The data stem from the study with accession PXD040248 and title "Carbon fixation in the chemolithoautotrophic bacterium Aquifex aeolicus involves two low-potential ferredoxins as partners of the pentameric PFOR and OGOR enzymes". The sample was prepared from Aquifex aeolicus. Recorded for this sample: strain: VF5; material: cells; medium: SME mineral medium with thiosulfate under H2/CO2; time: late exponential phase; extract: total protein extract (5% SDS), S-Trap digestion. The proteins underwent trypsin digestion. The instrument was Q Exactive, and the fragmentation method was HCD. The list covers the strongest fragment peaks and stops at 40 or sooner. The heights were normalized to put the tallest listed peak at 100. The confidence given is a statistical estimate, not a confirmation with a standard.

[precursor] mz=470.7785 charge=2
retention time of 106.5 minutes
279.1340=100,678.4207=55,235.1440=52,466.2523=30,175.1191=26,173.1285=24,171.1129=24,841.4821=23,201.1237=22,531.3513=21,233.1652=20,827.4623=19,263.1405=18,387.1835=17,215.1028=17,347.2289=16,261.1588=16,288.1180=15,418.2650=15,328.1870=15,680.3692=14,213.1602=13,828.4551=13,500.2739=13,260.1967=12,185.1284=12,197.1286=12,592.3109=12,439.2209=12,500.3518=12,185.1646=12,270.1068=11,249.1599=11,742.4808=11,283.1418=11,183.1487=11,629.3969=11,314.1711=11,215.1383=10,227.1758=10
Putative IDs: {"VYFLASLK": "near certain, 99%"}
Chemical formula: C47H73N9O11
Calculated mass: 939.5430 Da
Precursor mass error: -0.5 ppm
Explained intensity: 30%
Organism: Aquifex aeolicus
Observed mass: 939.542 Da
Residues the ladder does not order: L7-K8
Fragment matches:
  201.1237 y4-NH3 2+
  235.1440 a2
  260.1967 y2
  263.1405 b2
  347.2289 y3
  418.2650 y4
  531.3513 y5
  678.4207 y6
  841.4821 y7